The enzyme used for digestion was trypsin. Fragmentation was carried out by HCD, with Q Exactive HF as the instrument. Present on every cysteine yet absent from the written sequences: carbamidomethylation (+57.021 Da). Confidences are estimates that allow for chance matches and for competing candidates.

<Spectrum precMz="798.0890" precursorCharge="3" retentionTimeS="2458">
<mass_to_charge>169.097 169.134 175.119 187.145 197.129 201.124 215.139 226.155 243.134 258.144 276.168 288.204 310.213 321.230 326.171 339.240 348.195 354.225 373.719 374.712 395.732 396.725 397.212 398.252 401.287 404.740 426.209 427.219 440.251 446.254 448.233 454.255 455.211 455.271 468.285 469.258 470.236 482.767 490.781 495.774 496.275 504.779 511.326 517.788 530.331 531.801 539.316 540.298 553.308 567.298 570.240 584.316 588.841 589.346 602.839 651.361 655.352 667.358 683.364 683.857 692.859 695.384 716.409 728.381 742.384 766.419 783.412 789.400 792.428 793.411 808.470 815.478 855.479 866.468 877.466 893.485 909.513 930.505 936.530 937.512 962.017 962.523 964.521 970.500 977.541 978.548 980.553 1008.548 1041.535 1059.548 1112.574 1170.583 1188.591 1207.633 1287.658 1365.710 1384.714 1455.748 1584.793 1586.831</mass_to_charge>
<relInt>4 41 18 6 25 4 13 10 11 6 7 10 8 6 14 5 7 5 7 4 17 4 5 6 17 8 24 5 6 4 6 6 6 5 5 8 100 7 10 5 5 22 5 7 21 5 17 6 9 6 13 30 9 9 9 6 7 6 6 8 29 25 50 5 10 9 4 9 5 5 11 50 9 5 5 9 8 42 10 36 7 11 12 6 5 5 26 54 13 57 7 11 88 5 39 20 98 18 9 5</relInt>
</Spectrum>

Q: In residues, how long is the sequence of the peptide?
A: 20 amino acid residues.

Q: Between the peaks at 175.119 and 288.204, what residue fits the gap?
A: Gap: 113.085 | Match: leucine or isoleucine (L/I) | Residue mass: 113.084

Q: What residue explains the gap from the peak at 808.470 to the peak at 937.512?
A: A residue mass of 129.043, that of glutamate (E), matches the observed gap of 129.042.

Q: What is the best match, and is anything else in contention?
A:
* TPRDPKLEAPVEEDVWEILR [secure]

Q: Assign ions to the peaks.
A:
y1	175.119
y2	288.204
y3	401.287
y4	530.331
y5	716.409
y6	815.478
y7	930.505
y8	1059.548
y9	1188.591
y10	1287.658
y11	1384.714
y11^2	692.859
y12	1455.748
y12^2	728.381
y13	1584.793
y16^2	962.017
b4	470.236
b6	695.384
b6^2	348.195
b7	808.470
b7^2	404.740
b8	937.512
b8^2	469.258
b9	1008.548
b9^2	504.779
b10^2	553.308
b11^2	602.839
b12^2	667.358
b14^2	789.400
y8-H2O	1041.535
y9-H2O	1170.583
y11-H2O^2	683.857
b7-H2O^2	395.732
b9-H2O^2	495.774
a8	909.513
a9	980.553
internal-AP	169.097
internal-PV-CO	169.134
internal-PV	197.129
internal-LE-CO	215.139
internal-PK	226.155
internal-LE	243.134
internal-PVE	326.171
internal-PKL	339.240
internal-EAPV	397.212
internal-PVEE	455.211
internal-PKLE	468.285
internal-PKLEA	539.316
internal-PVEED	570.240
b9-H2O^2+i	496.275
y16^2+i	962.523

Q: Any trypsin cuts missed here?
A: The chain stayed uncut after R3 and K6, which makes 2.

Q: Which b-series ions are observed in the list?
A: b4, b6, b7, b8, b9, b10, b11, b12 and b14.